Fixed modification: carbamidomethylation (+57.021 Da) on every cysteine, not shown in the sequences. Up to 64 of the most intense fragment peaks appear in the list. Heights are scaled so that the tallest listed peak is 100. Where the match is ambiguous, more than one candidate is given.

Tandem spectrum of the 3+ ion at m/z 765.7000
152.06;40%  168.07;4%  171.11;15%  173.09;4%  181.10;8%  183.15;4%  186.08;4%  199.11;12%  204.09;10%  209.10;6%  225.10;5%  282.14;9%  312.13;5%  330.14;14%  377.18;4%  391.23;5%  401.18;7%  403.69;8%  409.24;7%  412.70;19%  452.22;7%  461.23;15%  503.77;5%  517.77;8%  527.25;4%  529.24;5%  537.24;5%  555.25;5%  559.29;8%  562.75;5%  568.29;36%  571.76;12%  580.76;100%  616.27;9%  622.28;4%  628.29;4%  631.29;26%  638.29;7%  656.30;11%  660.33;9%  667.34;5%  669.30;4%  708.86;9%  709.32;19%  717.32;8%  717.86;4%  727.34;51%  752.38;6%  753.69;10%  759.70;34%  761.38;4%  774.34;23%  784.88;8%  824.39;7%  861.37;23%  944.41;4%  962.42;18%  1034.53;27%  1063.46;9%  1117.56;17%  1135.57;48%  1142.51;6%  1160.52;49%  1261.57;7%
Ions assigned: 330.14 [y3]; 401.18 [y4]; 529.24 [y5]; 616.27 [y6]; 717.32 [y7]; 774.34 [y8]; 861.37 [y9]; 962.42 [y10]; 1063.46 [y11]; 1160.52 [y12]; 580.76 [y12++]; 1261.57 [y13]; 631.29 [y13++]; 784.88 [y16++]; 173.09 [b2]; 555.25 [b6]; 656.30 [b7]; 727.34 [b8]; 824.39 [b9]; 412.70 [b9++]; 461.23 [b10++]; 1034.53 [b11]; 517.77 [b11++]; 1135.57 [b12]; 568.29 [b12++]; 667.34 [b14++]; 717.86 [b15++]; 761.38 [b16++]; 312.13 [y3-H2O]; 944.41 [y10-H2O]; 1142.51 [y12-H2O]; 571.76 [y12-H2O++]; 622.28 [y13-H2O++]; 537.24 [b6-H2O]; 638.29 [b7-H2O]; 709.32 [b8-H2O]; 403.69 [b9-H2O++]; 452.22 [b10-H2O++]; 1117.56 [b12-H2O]; 559.29 [b12-H2O++]; 708.86 [b15-H2O++]; 752.38 [b16-H2O++]; 527.25 [a6]; 759.70 [p-H2O+++]; 171.11 [TP-CO internal]; 181.10 [TP-H2O internal]; 199.11 [TP internal]; 209.10 [AH internal]; 225.10 [HS internal]; 409.24 [PPIT internal]
Interpretation: ATGSTHTAPPITPTTSGTSQAHSS - 99%
PTMs: none; Molecular formula: C94H151N29O38; Calculated monoisotopic mass: 2294.0775 Da; Mass error: +0.3 ppm; Cleavages seen: 17 of 23; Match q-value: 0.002; Precursor neutral mass: 2294.078 Da; Cleavage: one end was not made by the enzyme; Order taken from the database: A1-T2, G3-H6, H22-S24

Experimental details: Protease used: trypsin. Fragmentation = HCD.